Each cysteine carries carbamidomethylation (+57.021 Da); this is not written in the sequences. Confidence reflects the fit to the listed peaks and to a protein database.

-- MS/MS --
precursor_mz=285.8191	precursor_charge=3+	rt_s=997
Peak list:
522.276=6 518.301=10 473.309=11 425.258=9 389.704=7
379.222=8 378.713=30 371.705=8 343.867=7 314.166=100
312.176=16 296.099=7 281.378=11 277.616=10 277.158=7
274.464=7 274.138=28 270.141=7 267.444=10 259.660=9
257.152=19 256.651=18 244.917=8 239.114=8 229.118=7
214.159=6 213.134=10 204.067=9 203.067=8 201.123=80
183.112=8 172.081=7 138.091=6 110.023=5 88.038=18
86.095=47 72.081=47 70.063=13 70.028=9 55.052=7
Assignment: DLDSLHR
Est. probability: 80%
Measured neutral mass: 854.435 Da
Assigned peaks:
86.095: imm L/I
88.038: a1
201.123: a2
203.067: int DS
213.134: y3++
229.118: b2
256.651: y4++
312.176: y2
314.166: y5++
425.258: y3

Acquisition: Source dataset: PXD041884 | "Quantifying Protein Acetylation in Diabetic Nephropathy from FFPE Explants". Origin (species): Homo sapiens. Conditions of this sample: material: kidney explant tissue (formalin-fixed paraffin-embedded); clinical group: diabetic kidney disease. The protein sample was treated with trypsin for digestion. Note that the data were acquired on 6550 iFunnel Q-TOF LC/MS with CID fragmentation.